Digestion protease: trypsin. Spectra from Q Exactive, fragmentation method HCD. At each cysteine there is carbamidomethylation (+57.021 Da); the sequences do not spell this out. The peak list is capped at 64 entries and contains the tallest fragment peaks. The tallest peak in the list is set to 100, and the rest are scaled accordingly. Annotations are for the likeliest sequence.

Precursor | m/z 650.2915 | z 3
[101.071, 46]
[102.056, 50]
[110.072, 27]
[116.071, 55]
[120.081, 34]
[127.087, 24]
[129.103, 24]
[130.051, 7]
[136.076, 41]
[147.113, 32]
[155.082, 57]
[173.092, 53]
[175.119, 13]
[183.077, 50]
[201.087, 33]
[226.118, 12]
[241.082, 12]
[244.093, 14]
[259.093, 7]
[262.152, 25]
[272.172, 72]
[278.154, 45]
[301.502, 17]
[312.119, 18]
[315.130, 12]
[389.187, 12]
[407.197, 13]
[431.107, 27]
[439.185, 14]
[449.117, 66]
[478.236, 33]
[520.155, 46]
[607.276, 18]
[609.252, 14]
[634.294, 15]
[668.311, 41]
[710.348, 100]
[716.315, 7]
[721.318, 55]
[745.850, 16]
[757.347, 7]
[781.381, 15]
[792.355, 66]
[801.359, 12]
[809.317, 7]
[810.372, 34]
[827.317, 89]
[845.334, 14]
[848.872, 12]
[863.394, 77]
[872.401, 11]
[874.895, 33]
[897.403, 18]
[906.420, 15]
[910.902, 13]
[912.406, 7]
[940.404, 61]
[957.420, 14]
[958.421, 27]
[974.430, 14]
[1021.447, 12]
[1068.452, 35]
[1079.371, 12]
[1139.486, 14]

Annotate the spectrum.
- 147.11: y1 +K
- 278.15: y2 +M
- 407.20: y3 +E
- 478.24: y4 +A
- 607.28: y5 +E
- 721.32: y6 +N
- 792.36: y7 +A
- 863.39: y8 +A
- 745.85: y13 2+
- 810.37: y14 2+ +E
- 874.90: y15 2+ +E
- 201.09: b2 +EA
- 845.33: b7
- 958.42: b8 +L
- 129.10: y1-H2O
- 389.19: y3-H2O
- 974.43: y9-NH3
- 801.36: y14-H2O 2+
- 183.08: b2-H2O
- 312.12: b3-H2O
- 827.32: b7-H2O
- 940.40: b8-H2O
- 1068.45: b9-H2O
- 102.06: a1
- 173.09: a2
- 241.08: int. EE-H2O
- 244.09: int. NE
- 259.09: int. EE
- 315.13: int. ANE
- 101.07: imm. Q

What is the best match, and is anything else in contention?
#1 EAEEDRDLQAANEAEMK 0.99